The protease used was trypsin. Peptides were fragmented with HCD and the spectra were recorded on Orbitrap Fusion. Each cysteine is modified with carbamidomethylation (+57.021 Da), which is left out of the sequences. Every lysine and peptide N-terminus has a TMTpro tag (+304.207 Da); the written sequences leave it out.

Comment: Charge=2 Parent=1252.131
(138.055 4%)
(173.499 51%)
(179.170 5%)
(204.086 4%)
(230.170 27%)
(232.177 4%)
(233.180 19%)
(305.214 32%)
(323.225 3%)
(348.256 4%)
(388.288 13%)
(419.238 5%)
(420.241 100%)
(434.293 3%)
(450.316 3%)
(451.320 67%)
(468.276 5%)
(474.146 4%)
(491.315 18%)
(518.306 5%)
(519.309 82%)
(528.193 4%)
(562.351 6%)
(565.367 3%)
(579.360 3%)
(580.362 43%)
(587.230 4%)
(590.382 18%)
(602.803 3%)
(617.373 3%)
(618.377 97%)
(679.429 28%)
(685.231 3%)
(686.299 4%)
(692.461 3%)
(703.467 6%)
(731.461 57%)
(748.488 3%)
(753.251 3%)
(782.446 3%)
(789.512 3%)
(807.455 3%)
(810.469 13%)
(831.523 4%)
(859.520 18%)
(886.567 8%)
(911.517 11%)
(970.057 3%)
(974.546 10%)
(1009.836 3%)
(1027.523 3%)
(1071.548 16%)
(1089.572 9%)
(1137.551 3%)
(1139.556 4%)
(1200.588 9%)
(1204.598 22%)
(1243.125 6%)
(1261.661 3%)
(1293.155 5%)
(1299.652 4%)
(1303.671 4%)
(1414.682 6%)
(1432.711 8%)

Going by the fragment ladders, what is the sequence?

The precursor appears at m/z 1252.131 with charge 2+; its neutral mass is 2502.247 Da.

y series, C-terminal residue first, counted from water plus a proton (19.018):
y1 451.320: +432.302 = K(+304.21)
y2 580.362: +129.042 = E
y3 679.429: +99.067 = V
y4 810.469: +131.040 = M
y5 911.517: +101.048 = T
y6 1071.548: +160.031 = C(+57.02)
y7 1200.588: +129.040 = E
y8 1299.652: +99.064 = V
y9 1414.682: +115.030 = D
The gap from the last y ion to the whole peptide (MH+) is 1088.57, which corresponds to residues left unassigned

b series from the N-terminal end, starting value H+ (1.007):
b1 420.241: +419.234 = D with the terminal +304.21
b2 519.309: +99.068 = V
b3 618.377: +99.068 = V
b4 731.461: +113.084 = L/I
b5 859.520: +128.059 = Q
b6 974.546: +115.026 = D
b7 1089.572: +115.026 = D
b8 1204.598: +115.026 = D
b9 1303.671: +99.073 = V
b10 1432.711: +129.040 = E

Match: DVVIQDDDVECTMVEK, calculated mass 2502.248 Da. Telling L from I takes more than these masses.

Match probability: 99%
Assigned peaks:
  451.320 y(1) +K
  580.362 y(2) +E
  679.429 y(3) +V
  810.469 y(4) +M
  911.517 y(5) +T
  1071.548 y(6) +C
  1200.588 y(7) +E
  1299.652 y(8) +V
  1414.682 y(9) +D
  420.241 b(1) +D
  519.309 b(2) +V
  618.377 b(3) +V
  731.461 b(4) +I
  859.520 b(5) +Q
  974.546 b(6) +D
  1089.572 b(7) +D
  1204.598 b(8) +D
  1303.671 b(9) +V
  1432.711 b(10) +E
  434.293 y(1)-17
  562.351 y(2)-18
  491.315 a(2)
  590.382 a(3)
  703.467 a(4)
  831.523 a(5)
  1243.125 precursor-18^2
  474.146 int. QDDD
  305.214 whole tag